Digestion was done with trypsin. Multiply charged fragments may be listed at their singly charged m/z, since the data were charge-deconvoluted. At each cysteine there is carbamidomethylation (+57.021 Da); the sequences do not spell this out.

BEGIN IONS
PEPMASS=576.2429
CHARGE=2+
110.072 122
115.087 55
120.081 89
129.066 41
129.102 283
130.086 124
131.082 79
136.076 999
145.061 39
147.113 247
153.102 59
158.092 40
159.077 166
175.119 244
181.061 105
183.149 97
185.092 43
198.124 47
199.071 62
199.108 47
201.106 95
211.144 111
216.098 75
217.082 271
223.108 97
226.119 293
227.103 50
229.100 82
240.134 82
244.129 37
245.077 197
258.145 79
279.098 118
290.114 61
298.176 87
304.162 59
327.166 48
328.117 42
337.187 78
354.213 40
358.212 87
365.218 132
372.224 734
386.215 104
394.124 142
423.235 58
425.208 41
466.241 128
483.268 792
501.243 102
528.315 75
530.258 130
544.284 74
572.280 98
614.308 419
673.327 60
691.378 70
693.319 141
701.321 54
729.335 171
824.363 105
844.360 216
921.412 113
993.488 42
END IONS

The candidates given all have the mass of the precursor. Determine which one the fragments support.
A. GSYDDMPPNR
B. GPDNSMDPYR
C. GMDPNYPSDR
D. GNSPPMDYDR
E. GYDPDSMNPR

Option A. Matched ions (b and y): 7 for A, 1 for B, 1 for C, 1 for D and 2 for E.

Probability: 0.99
Fragment annotation:
y1 +R 175.119
y3 +PN 386.215
y4 +P 483.268
y5 +M 614.308
y6 +D 729.335
y7 +D 844.360
b2 +GS 145.061
y1-NH3 158.092
y4-NH3 466.241
b3-H2O 290.114
internal YDD 394.124
imm Y 136.076